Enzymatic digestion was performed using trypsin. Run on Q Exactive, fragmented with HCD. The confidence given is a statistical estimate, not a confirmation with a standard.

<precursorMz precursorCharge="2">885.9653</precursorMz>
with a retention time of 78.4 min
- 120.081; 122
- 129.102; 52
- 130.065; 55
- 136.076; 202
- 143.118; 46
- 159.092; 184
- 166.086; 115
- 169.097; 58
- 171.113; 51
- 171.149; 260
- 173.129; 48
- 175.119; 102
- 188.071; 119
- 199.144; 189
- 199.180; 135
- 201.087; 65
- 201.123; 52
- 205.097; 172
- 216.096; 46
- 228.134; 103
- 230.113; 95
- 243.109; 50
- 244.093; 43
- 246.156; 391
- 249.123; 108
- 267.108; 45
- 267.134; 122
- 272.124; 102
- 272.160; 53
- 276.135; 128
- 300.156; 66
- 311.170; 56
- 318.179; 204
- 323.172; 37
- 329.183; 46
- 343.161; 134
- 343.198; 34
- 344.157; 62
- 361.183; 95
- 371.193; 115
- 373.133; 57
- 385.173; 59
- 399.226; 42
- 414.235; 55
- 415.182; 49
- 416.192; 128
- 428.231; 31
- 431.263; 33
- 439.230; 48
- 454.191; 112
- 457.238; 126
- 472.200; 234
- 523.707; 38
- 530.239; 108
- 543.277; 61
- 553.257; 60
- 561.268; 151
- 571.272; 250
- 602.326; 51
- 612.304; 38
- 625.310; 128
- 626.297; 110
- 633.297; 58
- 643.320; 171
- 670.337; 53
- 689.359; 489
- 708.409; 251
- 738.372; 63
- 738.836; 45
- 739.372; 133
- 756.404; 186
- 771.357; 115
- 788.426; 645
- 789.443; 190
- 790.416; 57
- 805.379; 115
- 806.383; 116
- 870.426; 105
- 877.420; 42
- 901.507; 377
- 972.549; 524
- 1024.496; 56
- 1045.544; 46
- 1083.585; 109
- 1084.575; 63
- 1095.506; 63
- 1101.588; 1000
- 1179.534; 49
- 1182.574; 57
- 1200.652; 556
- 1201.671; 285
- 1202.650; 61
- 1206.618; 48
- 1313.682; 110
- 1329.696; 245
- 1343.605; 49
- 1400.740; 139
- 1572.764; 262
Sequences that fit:
#1 VVGDAEVEAIVSQLDAR (confidence 0.99)
Modified residues: none | Theoretical neutral mass: 1769.9159 Da | Error: +0.1 ppm | Cleavages seen: 13 of 16 | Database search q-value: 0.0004
Assigned peaks:
y10	1101.59
y7	788.43
y11	1200.65
y9	972.55
y6	689.36
y2	246.16
y8	901.51
a2	171.15
b6	571.27
y12	1329.70
b2	199.14
y13	1400.74
internal VGDA	343.16
y4-NH3	457.24
b4	371.19
y10-H2O	1083.59
b9	870.43
internal VGD	272.12
y1	175.12
y3	361.18
internal AEV	300.16
internal AE	201.09
y3-NH3	344.16
a6	543.28
b6-H2O	553.26
internal GDAE	373.13
internal SQL-H2O	311.17
b7	670.34
y5	602.33
internal DAEV	415.18
internal SQ	216.10
internal SQL	329.18
internal GDA	244.09
a4	343.20